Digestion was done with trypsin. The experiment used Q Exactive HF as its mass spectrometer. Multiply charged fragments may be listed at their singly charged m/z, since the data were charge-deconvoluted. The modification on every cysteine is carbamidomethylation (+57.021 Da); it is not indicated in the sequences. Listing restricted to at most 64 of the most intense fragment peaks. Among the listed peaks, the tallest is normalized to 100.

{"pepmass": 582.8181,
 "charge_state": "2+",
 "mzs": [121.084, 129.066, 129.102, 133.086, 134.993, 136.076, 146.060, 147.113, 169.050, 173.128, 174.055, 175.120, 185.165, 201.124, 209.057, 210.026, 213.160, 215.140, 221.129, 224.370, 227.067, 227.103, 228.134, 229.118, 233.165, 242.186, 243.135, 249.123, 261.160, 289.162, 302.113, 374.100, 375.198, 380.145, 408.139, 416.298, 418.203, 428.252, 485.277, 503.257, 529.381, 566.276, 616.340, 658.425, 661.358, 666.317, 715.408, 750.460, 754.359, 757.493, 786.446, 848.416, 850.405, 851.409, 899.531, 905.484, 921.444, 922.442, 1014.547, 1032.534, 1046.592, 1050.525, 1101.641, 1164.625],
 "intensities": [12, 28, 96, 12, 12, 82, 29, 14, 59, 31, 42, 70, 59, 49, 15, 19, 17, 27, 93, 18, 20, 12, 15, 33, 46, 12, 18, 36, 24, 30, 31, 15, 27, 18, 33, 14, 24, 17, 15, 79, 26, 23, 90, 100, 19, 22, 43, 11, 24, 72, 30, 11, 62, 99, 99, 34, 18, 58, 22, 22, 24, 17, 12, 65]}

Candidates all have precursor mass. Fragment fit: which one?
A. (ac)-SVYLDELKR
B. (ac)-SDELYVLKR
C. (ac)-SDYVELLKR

C = (ac)-SDYVELLKR.

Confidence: 99%
Identified fragments:
658.425,y5
136.076,Y immonium
757.493,y6
175.120,y1
1164.625,precursor
408.139,b3
529.381,y4
227.067,b2-H2O
380.145,a3
416.298,y3